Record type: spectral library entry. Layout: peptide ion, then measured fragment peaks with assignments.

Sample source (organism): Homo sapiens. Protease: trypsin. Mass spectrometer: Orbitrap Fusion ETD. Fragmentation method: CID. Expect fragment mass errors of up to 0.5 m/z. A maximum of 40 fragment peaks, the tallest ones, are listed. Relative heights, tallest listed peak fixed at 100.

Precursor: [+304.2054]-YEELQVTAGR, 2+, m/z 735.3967
468.30 9 b1
570.37 10
597.32 12 b2
620.47 13
630.49 10
631.40 34 y6
632.34 12 y6 isotope
633.38 13
669.35 8
674.43 8
675.32 11
683.37 8
683.89 10
684.42 12
684.87 8
699.27 8
705.30 7
713.96 7
716.44 22
716.86 13
717.36 100
717.88 15
718.34 40
721.50 10
723.02 10
724.52 8
725.46 14
725.90 46
726.39 66
726.86 55 precursor-H2O++
727.28 15
744.43 8 y7
873.46 11 y8
967.55 10 b5
1002.44 16 y9
1002.74 8
1003.55 13
1165.57 39
1166.59 28
1251.55 9
Posterior probability: 0.99

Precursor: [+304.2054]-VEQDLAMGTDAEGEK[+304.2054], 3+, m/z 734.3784
451.32 79 y1
580.41 26 y2
605.38 19
614.37 34
615.38 21
620.35 26 y3-NH3
630.36 32
631.31 24
637.38 100 y3
638.45 20 y3 isotope
673.87 21 b10-H2O++
707.43 23
715.40 20
716.39 100
717.34 43
718.35 33
718.84 29 b11++
722.29 31
723.03 22
724.85 45
725.35 57
725.85 57
726.36 20
766.42 28 y4
773.93 20 b12-H2O++
782.84 25 b12++
783.37 21
837.42 21 y5
875.85 21 b14++
889.54 19 b5
948.91 52
949.45 48
949.98 21
960.54 67 b6
961.48 27 b6 isotope
990.99 20
991.45 29
991.94 62
992.46 41
1091.58 38 b7
Posterior probability: 0.99